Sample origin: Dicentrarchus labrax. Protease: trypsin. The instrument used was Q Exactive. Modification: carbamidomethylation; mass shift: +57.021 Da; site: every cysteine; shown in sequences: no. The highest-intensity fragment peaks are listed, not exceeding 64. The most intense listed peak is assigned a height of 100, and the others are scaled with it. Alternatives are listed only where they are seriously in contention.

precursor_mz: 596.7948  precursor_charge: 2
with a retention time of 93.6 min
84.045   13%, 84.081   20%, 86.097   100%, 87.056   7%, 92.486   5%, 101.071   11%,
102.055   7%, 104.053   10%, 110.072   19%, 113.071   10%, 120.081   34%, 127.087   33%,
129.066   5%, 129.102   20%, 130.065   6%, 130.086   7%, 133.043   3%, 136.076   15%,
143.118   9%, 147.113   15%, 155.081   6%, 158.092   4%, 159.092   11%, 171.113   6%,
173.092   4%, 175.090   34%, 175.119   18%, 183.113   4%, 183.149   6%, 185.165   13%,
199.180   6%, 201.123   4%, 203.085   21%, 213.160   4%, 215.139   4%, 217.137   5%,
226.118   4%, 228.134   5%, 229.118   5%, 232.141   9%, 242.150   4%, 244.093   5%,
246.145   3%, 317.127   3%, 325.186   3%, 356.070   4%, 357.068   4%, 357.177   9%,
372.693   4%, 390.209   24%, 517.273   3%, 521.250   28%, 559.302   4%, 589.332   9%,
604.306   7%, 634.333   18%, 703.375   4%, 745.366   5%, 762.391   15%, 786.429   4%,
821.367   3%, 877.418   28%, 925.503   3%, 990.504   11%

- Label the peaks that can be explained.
  - 175.12: y1
- 232.14: y2
- 390.21: y4
- 521.25: y5
- 634.33: y6
- 762.39: y7
- 877.42: y8
- 990.50: y9
- 203.09: b2
- 158.09: y1-NH3
- 745.37: y7-NH3
- 372.69: y7-H2O^2
- 175.09: a2
- 201.12: LD-CO internal
- 229.12: LD internal
- 242.15: QL internal
- 244.09: DQ internal
- 357.18: LDQ internal
- 84.05: immonium Q-NH3
- 86.10: immonium L/I
- 101.07: immonium Q
- 104.05: immonium M

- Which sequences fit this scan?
  AMLDQLMGTGR
ID confidence: 99%

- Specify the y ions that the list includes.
  y1, y2, y4, y5, y6, y7, y8 and y9.

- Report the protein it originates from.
  Zgc:158803 (zgc:158803, A0A8C4ERW5), residues 9 to 19.

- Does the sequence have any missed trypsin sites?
  No missed sites.

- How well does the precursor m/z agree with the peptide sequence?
  A theoretical m/z of 596.7943 puts the error at +0.9 ppm.